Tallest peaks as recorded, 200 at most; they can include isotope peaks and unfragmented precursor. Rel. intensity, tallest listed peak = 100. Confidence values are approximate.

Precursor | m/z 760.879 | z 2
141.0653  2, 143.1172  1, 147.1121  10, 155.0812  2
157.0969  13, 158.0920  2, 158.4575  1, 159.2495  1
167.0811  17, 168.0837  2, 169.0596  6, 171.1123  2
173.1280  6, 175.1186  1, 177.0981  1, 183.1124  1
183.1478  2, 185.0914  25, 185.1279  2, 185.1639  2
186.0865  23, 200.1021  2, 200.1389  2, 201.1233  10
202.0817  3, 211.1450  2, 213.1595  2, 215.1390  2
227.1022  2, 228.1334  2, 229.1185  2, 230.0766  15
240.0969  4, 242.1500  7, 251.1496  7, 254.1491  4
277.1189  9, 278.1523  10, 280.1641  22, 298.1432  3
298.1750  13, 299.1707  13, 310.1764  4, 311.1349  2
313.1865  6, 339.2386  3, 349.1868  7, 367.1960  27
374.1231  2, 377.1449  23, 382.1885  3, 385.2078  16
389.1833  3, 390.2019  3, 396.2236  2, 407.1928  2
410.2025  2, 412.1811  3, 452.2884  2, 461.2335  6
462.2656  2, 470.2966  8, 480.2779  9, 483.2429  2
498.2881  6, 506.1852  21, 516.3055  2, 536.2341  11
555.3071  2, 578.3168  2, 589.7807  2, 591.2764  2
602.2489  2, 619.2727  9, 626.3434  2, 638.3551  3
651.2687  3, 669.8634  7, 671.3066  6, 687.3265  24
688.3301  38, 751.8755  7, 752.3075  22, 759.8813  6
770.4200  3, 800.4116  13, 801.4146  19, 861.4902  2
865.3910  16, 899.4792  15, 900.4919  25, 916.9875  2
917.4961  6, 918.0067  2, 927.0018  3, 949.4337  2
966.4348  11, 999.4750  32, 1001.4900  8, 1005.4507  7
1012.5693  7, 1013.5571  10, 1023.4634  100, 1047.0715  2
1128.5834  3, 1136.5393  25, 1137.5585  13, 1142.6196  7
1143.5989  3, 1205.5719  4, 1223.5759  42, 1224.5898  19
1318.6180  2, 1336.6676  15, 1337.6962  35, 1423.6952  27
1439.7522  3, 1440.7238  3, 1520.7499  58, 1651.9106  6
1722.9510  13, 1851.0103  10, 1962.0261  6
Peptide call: PSLSLGTITDEEMK
Estimated probability: 0.99
Bonds covered: 13 of 13
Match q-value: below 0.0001
Protein: Nuclear mitotic apparatus protein 1 (NUMA1, Q14980)
Neutral mass: 1519.743 Da
Order not shown by the fragments: none
What each peak is: 143.12: LG-CO internal, 147.11: y1, 157.10: a2, 167.08: b2-H2O, 168.08: b2-H2O isotope, 171.11: LG internal, 173.13: SL-CO internal, 183.11: SL-H2O internal, 185.09: b2, 201.12: SL internal, 215.14: TI internal, 278.15: y2, 280.16: b3-H2O, 298.18: b3, 367.20: b4-H2O, 385.21: b4, 389.18: y3-H2O, 407.19: y3, 470.30: a5, 480.28: b5-H2O, 498.29: b5, 536.23: y4, 555.31: b6, 638.36: b7-H2O, 651.27: y5, 751.88: parent-H2O++, 752.31: y6, 865.39: y7, 966.43: y8, 1005.45: y9-H2O, 1023.46: y9, 1136.54: y10, 1205.57: y11-H2O, 1223.58: y11, 1224.59: y11 isotope, 1336.67: y12, 1423.70: y13, 1520.75: parent

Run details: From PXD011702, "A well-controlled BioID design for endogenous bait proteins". This one is from Homo sapiens. Experimental condition: strain: HCT116; material: cells; treatment: doxorubicin and biotin; dose: doxorubicin 1 µM; biotin 50 µM; time: 24 h; medium: McCoy's 5A with dialyzed FBS; extract: streptavidin enrichment of biotinylated proteins. The proteins were cleaved with trypsin. Source instrument: Q Exactive. Where isotope peaks gave a fragment's charge, it was converted to its singly charged m/z.